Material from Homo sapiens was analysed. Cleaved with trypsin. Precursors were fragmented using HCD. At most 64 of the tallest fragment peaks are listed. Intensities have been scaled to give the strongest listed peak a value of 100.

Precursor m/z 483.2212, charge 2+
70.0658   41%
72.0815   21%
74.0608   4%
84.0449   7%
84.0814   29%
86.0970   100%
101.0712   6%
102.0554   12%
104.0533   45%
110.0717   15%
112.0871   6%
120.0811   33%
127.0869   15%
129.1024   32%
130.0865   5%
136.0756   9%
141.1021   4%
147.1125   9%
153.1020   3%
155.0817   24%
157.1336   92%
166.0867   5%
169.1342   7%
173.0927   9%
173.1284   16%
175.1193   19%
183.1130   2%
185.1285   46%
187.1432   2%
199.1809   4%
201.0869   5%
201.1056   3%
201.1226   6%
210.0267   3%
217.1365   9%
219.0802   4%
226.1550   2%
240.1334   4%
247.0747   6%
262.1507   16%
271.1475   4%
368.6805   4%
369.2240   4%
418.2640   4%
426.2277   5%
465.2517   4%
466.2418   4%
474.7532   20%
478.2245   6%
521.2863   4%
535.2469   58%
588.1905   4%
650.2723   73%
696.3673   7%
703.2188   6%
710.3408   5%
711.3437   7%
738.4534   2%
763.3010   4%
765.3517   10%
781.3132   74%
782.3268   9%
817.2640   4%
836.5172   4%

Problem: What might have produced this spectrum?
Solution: ALMN[Deamidated]GSESR, firm, 99%

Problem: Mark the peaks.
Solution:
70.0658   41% unknown
72.0815   21% unknown
74.0608   4% unknown
84.0449   7% imm. E-H2O
84.0814   29% unknown
86.0970   100% imm. L/I
101.0712   6% unknown
102.0554   12% imm. E
104.0533   45% imm. M
110.0717   15% unknown
112.0871   6% imm. R-NH3
120.0811   33% unknown
127.0869   15% unknown
129.1024   32% unknown
130.0865   5% unknown
136.0756   9% unknown
141.1021   4% unknown
147.1125   9% unknown
153.1020   3% unknown
155.0817   24% unknown
157.1336   92% a2
166.0867   5% unknown
169.1342   7% unknown
173.0927   9% unknown
173.1284   16% unknown
175.1193   19% y1
183.1130   2% unknown
185.1285   46% b2
187.1432   2% unknown
199.1809   4% unknown
201.0869   5% unknown
201.1056   3% unknown
201.1226   6% unknown
210.0267   3% unknown
217.1365   9% unknown
219.0802   4% int. MN[Deamidated]-CO
226.1550   2% unknown
240.1334   4% unknown
247.0747   6% int. MN[Deamidated]
262.1507   16% y2
271.1475   4% unknown
368.6805   4% unknown
369.2240   4% unknown
418.2640   4% unknown
426.2277   5% unknown
465.2517   4% unknown
466.2418   4% unknown
474.7532   20% unknown
478.2245   6% y4
521.2863   4% unknown
535.2469   58% y5
588.1905   4% unknown
650.2723   73% y6
696.3673   7% unknown
703.2188   6% unknown
710.3408   5% unknown
711.3437   7% unknown
738.4534   2% unknown
763.3010   4% y7-H2O
765.3517   10% unknown
781.3132   74% y7
782.3268   9% unknown
817.2640   4% unknown
836.5172   4% unknown

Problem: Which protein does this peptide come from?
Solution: Basigin (BSG, P35613), residues 265 to 273.

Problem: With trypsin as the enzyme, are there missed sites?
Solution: No missed sites.

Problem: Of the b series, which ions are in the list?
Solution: b2.